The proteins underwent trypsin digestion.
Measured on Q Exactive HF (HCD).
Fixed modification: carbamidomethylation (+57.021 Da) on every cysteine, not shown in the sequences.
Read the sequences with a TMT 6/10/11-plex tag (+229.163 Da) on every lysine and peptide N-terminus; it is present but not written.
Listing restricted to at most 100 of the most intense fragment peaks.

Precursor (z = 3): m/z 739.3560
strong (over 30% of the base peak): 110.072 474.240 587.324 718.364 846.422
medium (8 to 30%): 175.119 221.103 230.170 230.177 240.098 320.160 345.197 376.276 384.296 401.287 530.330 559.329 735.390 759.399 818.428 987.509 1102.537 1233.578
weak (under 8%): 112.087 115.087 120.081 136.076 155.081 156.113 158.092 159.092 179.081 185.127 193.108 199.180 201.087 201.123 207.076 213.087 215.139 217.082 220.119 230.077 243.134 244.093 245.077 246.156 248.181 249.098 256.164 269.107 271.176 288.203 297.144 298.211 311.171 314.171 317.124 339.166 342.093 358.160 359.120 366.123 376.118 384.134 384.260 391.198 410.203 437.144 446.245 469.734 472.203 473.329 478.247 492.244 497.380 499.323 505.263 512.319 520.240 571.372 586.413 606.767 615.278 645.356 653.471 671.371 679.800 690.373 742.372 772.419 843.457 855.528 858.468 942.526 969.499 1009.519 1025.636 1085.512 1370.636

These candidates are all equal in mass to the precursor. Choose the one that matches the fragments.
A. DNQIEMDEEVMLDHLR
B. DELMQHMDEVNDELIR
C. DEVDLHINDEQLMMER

B: DELMQHMDEVNDELIR. Number of matched b and y ions: 3 for A, 19 for B and 4 for C.

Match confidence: almost certain
Peak annotations: [(110.07, "imm H"), (587.32, "b3"), (718.36, "b4"), (846.42, "b5"), (474.24, "b2"), (175.12, "y1"), (530.33, "y4"), (230.17, "cleaved tag"), (1102.54, "y9"), (1233.58, "y10"), (818.43, "a5"), (987.51, "y8"), (559.33, "a3"), (345.20, "b1"), (401.29, "y3"), (759.40, "y6"), (858.47, "y7"), (615.28, "b8++"), (245.08, "int(DE)"), (446.25, "a2"), (690.37, "a4"), (271.18, "y2-NH3"), (359.12, "int(NDE)"), (492.24, "b6++"), (230.08, "int(ND)"), (158.09, "y1-NH3"), (384.13, "int(HMD)"), (472.20, "int(NDEL)"), (742.37, "y6-NH3"), (358.16, "int(DEL)"), (269.11, "int(HM)"), (679.80, "b9++"), (376.12, "int(MDE)"), (1085.51, "y9-NH3"), (288.20, "y2"), (384.26, "y3-NH3"), (969.50, "y8-H2O"), (217.08, "int(DE-CO)"), (512.32, "y4-H2O"), (112.09, "imm R-NH3"), (606.77, "b8-NH3++"), (1370.64, "y11"), (243.13, "int(EL)"), (645.36, "y5"), (215.14, "int(EL-CO)")]